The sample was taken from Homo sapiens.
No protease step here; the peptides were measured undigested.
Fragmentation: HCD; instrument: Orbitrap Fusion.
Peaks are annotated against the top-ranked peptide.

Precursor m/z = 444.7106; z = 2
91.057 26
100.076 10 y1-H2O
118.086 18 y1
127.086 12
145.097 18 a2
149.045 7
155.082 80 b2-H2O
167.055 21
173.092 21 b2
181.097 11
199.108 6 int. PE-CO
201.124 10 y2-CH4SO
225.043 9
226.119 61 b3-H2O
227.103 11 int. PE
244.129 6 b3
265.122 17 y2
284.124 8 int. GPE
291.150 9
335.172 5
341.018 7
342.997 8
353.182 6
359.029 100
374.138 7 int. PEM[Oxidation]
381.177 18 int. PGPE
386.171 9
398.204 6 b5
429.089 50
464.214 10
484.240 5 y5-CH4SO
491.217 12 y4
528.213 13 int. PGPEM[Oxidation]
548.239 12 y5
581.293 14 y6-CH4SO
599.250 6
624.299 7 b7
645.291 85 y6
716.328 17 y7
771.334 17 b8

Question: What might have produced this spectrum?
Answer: ATAPGPEM[Oxidation]V (99%)

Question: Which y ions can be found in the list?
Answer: y1, y2, y4, y5, y6 and y7.

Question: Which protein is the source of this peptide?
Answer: N-lysine methyltransferase KMT5A (KMT5A, Q9NQR1), residues 65 to 73.

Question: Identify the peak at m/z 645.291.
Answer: m/z 645.291 is assigned as y6, that is, the last 6 residues (PGPEMV), charge 1+.

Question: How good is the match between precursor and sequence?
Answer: The expected m/z is 444.7102, making the error +0.9 ppm.